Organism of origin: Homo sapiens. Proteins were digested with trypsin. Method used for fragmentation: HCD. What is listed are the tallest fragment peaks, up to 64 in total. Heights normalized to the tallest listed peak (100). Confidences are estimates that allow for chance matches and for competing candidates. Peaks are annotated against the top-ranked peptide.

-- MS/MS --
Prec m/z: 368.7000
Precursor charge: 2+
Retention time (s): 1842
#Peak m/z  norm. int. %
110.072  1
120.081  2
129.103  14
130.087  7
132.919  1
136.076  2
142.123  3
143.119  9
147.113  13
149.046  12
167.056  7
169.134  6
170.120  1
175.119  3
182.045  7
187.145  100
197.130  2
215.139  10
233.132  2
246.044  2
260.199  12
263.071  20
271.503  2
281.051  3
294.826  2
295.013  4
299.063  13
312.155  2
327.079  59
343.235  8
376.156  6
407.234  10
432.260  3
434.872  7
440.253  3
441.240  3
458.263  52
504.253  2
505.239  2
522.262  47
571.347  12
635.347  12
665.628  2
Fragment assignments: 147.113 [y1]; 260.199 [y2]; 407.234 [y3]; 522.262 [y4]; 635.347 [y5]; 215.139 [b2]; 129.103 [y1-H2O]; 130.087 [y1-NH3]; 343.235 [y3-CH4SO]; 458.263 [y4-CH4SO]; 504.253 [y4-H2O]; 505.239 [y4-NH3]; 571.347 [y5-CH4SO]; 197.130 [b2-H2O]; 312.155 [b3-H2O]; 187.145 [a2]; 263.071 [int DM(ox)]; 376.156 [int LDM(ox)]
Plausible peptides:
1) TLDM(ox)IK - very likely
2) TLDM(ox)LK - long shot
Leucine and isoleucine cannot be told apart here.
Modifications: oxidation on M4
Elemental formula: C31H57N7O11S
Calculated monoisotopic mass: 735.3837 Da
Mass error: +2.4 ppm
Cleavages seen: 5 of 5
Neutral mass: 735.385 Da
Residues the ladder does not order: none